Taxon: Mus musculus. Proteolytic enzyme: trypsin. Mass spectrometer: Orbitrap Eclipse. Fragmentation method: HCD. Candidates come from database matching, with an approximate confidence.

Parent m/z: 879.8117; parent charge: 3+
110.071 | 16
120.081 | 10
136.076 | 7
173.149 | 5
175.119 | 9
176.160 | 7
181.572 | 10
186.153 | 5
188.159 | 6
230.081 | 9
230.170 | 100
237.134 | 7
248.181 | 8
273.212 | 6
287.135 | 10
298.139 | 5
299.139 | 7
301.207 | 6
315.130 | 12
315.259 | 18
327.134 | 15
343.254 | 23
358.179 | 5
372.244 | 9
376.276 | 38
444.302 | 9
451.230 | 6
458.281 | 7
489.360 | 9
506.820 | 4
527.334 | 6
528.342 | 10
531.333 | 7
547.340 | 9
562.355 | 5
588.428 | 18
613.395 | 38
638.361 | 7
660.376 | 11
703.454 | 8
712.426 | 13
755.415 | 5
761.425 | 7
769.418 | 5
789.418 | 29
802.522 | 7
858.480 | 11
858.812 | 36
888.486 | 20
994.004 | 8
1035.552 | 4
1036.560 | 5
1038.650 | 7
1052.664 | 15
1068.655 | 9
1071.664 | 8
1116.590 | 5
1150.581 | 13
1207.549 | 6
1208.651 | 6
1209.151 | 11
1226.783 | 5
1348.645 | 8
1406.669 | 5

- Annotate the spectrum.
  230.17 is tag ion; 613.40 is y(9)²⁺; 376.28 is y(1); 789.42 is b(5); 343.25 is b(1); 888.49 is b(6); 315.26 is a(1); 588.43 is y(3); 1150.58 is b(8); 660.38 is b(4); 858.48 is p-CH4SO³⁺; 528.34 is y(7)²⁺; 120.08 is immonium F; 489.36 is y(2); 444.30 is b(2); 1348.65 is b(10)-CH4SO; 703.45 is y(4); 1038.65 is y(7)-NH3; 761.43 is a(5); 531.33 is b(3); 802.52 is y(5); 1036.56 is b(7) 13C; 1035.55 is b(7)

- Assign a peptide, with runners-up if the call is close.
  (+229.16)-LTSEEVFDM(+15.99)DGIPRVDVLK(+229.16)
Conf.: 0.99

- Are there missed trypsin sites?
  Number missed: 1, directly after R14.

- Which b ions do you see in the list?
  b1, b2, b3, b4, b5, b6, b7 and b8.